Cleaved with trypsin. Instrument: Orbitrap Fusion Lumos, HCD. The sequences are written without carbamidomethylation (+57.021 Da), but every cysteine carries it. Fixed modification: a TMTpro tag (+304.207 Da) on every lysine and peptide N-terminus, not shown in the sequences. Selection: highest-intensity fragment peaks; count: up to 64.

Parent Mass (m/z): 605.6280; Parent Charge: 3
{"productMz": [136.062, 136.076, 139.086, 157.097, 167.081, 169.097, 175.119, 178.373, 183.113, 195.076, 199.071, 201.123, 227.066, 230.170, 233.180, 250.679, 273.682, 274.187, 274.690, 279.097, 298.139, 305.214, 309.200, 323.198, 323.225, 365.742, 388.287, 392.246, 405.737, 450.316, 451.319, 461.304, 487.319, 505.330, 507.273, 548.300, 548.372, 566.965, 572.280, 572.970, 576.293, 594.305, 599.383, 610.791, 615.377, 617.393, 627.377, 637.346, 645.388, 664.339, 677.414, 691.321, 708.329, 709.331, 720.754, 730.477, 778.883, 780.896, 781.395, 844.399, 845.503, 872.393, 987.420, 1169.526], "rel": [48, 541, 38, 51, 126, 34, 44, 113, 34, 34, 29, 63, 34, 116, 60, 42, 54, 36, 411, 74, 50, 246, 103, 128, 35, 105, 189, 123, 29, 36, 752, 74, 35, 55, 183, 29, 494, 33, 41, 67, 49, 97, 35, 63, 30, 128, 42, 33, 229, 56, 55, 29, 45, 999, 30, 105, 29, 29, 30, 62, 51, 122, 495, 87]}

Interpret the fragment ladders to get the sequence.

The precursor ion at m/z 605.6280 carries charge 3+, so its neutral mass is 1813.862 Da.

The b-ion series, read from the N-terminus, with a start of 1.007 (one proton):
b1 392.246: +391.239 = S with the terminal +304.21
b2 507.273: +115.027 = D
b3 594.305: +87.032 = S
b4 709.331: +115.026 = D
b5 872.393: +163.062 = Y
b6 987.420: +115.027 = D
Step from the last b ion to MH+ less water: 809.44 = a stretch that the mass alone does not identify

These singly charged ions give only part of the sequence: SDSDYD<gap 809.44>.

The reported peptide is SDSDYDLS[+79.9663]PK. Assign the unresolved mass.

LS[+79.9663]PK[+304.2071] weighs 809.437, for the gap of 809.44.
Whole peptide: calculated 1813.863 Da, measured 1813.862.

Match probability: 99%
Peak labels:
  709.331 b4
  451.319 y1
  136.076 imm Y
  987.420 b6
  548.372 y2
  274.690 y2(2+)
  305.214 cleaved tag
  507.273 b2
  617.393 y3-98
  392.246 b1
  872.393 b5
  365.742 y4-98(2+)
  730.477 y4-98
  309.200 y3-98(2+)
  594.305 b3
  1169.526 b8-98
  279.097 internal-DY
  572.970 prec-98(3+)
  844.399 a5
  845.503 y5-98
  576.293 b3-18
  691.321 b4-18